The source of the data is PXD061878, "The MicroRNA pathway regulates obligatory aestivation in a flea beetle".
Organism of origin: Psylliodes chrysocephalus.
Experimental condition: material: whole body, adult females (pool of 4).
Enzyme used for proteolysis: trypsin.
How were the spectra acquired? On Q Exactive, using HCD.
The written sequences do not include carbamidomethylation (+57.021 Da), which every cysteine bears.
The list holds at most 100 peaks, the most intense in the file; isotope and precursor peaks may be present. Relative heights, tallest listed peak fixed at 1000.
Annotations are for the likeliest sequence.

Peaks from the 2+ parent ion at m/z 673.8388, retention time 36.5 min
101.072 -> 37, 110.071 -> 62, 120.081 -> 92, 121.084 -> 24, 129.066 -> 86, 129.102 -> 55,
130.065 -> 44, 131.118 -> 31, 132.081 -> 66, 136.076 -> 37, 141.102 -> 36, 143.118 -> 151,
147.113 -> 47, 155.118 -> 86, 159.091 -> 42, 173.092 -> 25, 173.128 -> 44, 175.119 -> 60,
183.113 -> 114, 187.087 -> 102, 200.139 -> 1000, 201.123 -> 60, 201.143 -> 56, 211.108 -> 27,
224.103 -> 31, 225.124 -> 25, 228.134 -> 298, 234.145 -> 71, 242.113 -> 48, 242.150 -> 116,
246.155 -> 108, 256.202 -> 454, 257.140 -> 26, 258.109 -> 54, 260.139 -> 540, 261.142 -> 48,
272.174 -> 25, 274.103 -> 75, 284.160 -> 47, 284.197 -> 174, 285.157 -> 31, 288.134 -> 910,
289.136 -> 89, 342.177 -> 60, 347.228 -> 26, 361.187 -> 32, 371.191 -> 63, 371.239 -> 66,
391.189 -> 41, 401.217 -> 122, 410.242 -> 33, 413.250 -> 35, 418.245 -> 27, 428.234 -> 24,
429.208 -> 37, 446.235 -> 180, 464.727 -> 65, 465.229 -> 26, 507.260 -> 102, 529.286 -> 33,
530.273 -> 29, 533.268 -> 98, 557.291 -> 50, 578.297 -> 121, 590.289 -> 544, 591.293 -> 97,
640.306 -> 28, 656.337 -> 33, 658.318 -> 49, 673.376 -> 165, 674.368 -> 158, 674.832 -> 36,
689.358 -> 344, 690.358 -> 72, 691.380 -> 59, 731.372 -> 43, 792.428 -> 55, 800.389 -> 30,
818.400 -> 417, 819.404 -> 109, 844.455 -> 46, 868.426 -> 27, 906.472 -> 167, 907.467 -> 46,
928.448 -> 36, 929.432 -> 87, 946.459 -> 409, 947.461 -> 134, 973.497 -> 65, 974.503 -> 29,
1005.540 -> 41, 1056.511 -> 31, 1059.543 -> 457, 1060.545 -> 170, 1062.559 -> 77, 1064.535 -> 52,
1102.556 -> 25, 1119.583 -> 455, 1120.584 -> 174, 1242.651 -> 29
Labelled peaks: 175.119 y1 +R, 446.235 y4 +PSS, 533.268 y5 +S, 590.289 y6 +G, 689.358 y7 +V, 818.400 y8 +E, 946.459 y9 +Q, 1059.543 y10 +L, 530.273 y10++, 288.134 b2 +TW, 401.217 b3 +L, 658.318 b5 +QE, 429.208 y4-NH3, 800.389 y8-H2O, 928.448 y9-H2O, 929.432 y9-NH3, 464.727 y9-H2O++, 640.306 b5-H2O, 260.139 a2, 224.103 int(GSP-H2O), 242.113 int(GSP), 242.150 int(LQ), 258.109 int(QE), 371.191 int(LQE), 101.072 immonium Q, 159.091 immonium W, 261.142 a2 isotope, 289.136 b2 isotope, 465.229 y9-H2O++ isotope, 591.293 y6 isotope, 690.358 y7 isotope, 819.404 y8 isotope, 947.461 y9 isotope, 1060.545 y10 isotope
Candidates, best first:
#1 TWLQEVGSPSSR (0.99)
PTMs: none; Elemental formula: C58H91N17O20; Error: +0.3 ppm; Matched intensity: 48%; Bonds covered: 8 of 11; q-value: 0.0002; From protein: acylphosphatase (PSYICH_LOCUS10385, A0A9P0D1R3); Observed mass: 1345.663 Da; Residues the ladder does not order: T1-W2, P9-S11